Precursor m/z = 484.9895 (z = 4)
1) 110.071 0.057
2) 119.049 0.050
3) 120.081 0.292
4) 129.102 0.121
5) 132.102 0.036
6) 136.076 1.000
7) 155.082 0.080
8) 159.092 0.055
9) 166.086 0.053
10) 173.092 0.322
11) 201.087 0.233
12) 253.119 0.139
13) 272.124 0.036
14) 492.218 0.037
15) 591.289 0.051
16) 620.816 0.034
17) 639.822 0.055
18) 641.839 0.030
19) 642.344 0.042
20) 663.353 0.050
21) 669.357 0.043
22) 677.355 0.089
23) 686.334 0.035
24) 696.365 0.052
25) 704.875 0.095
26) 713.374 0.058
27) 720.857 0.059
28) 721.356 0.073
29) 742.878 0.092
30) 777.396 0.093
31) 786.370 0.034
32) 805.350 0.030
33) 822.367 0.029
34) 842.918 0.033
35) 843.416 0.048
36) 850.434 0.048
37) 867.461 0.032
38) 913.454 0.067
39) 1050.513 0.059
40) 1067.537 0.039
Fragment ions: 110.07 is H immonium | 120.08 is F immonium | 136.08 is Y immonium | 159.09 is W immonium | 173.09 is a2 | 201.09 is b2 | 253.12 is y2 | 272.12 is b3 | 720.86 is b12(2+) | 721.36 is b12(2+) isotope | 777.40 is b13(2+) | 842.92 is b14(2+) | 843.42 is b14(2+) isotope | 913.45 is b8 | 1050.51 is b9
Leading candidate: AEAWARLDHKFDLMYA [firm, 99%]
Chemical formula: C89H129N23O24S
Precursor mass error: -0.6 ppm
Order taken from the database: A1-E2, W4-D8, K10-D12, Y15-A16

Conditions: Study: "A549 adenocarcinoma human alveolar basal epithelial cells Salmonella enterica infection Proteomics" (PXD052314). Organisms in this study: Escherichia coli and Homo sapiens. Sample conditions: strain: A549; material: cells. The spectra come from peptides that were not subjected to protease digestion. The instrument in this experiment was Orbitrap Exploris 480; ions were fragmented by HCD.